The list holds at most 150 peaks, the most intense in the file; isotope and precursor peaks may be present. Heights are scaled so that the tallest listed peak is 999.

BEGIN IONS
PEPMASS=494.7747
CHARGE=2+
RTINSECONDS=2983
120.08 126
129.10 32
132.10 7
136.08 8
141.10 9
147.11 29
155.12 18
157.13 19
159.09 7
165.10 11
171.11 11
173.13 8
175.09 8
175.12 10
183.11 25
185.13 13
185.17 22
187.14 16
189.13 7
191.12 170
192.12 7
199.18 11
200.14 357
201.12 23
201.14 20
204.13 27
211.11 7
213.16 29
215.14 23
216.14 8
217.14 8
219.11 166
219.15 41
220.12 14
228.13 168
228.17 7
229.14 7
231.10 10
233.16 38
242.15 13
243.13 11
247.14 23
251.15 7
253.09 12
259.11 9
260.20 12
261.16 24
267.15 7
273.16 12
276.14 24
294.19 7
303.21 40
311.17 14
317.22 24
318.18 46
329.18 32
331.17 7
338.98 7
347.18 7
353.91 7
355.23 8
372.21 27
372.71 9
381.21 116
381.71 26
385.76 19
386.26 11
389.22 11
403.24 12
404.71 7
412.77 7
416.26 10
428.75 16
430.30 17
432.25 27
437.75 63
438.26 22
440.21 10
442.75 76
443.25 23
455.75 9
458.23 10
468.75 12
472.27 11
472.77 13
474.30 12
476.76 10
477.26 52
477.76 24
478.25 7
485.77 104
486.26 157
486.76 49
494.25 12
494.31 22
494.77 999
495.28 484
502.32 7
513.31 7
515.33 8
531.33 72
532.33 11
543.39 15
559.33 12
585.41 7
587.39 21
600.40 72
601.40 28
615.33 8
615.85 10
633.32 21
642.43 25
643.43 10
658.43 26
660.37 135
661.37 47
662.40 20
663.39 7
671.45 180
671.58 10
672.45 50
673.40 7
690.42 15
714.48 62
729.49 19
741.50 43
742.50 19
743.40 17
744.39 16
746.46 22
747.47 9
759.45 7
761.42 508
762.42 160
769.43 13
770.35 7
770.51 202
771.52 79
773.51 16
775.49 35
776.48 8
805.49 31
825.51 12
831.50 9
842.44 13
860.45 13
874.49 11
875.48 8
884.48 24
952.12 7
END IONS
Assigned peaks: [(129.10, "y1-H2O"), (147.11, "y1"), (187.14, "internal LT-CO"), (200.14, "a2"), (201.14, "a2+i"), (211.11, "b2-NH3"), (215.14, "internal LT"), (216.14, "internal LT+i"), (228.13, "b2"), (229.14, "b2+i"), (231.10, "internal TE"), (303.21, "y2"), (311.17, "b3-H2O"), (329.18, "b3"), (372.21, "y6-H2O²⁺"), (372.71, "y6-H2O²⁺+i"), (381.21, "y6²⁺"), (381.71, "y6²⁺+i"), (428.75, "y7-H2O²⁺"), (432.25, "y3"), (437.75, "y7²⁺"), (438.26, "y7²⁺+i"), (440.21, "b4-H2O"), (443.25, "internal LTEV"), (458.23, "b4"), (485.77, "p-H2O²⁺"), (486.26, "p-NH3²⁺"), (494.77, "p²⁺"), (495.28, "p²⁺+i"), (513.31, "y4-H2O"), (531.33, "y4"), (532.33, "y4+i"), (660.37, "y5"), (661.37, "y5+i"), (743.40, "y6-H2O"), (744.39, "y6-NH3"), (761.42, "y6"), (762.42, "y6+i"), (842.44, "b7"), (874.49, "y7")]
Putative peptide: NLTEVERK
Confidence in the match: very strong, 99%
Formula: C41H73N13O15; Error: -0.1 ppm; Matched intensity: 59%; Bonds covered: 7 of 7; Observed mass: 987.535 Da

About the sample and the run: Sample details: run type: standard. Tandem mass spectra were obtained by HCD. These are synthetic peptides, not a digest.